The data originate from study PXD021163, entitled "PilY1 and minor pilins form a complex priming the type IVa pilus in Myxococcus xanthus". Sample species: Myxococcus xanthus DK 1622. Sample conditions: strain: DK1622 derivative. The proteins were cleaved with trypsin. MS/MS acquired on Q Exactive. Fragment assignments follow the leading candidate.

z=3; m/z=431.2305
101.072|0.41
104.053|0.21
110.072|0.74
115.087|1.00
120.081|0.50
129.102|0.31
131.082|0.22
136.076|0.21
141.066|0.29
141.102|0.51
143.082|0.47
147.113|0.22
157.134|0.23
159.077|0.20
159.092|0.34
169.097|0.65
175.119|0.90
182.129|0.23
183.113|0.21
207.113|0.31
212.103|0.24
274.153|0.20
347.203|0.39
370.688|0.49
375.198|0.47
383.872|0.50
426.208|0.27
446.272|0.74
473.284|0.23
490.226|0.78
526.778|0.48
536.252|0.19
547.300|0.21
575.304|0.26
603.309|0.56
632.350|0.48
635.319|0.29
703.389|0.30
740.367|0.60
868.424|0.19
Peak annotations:
m/z 175.12: y1 +R
m/z 375.20: y3 +AE
m/z 490.23: y4 +D
m/z 603.31: y5 +I
m/z 740.37: y6 +H
m/z 370.69: y6++
m/z 868.42: y7 +Q
m/z 526.78: y9++ +AL
m/z 575.30: y10++ +P
m/z 383.87: y10+++
m/z 143.08: b2 +AA
m/z 426.21: y7-NH3++
m/z 115.09: a2
m/z 141.10: internal AP-CO
m/z 169.10: internal AP
m/z 547.30: internal PALQH
m/z 101.07: immonium Q
m/z 110.07: immonium H
Possible sequences:
* AAPALQHIDAER (0.99)
PTMs: none
Formula: C55H90N18O18
Calculated mass: 1290.6680 Da
Explained intensity: 59%
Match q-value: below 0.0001
Protein's organism: Myxococcus xanthus
Observed mass: 1290.670 Da
Residues whose order the peaks leave open: A4-L5, A10-E11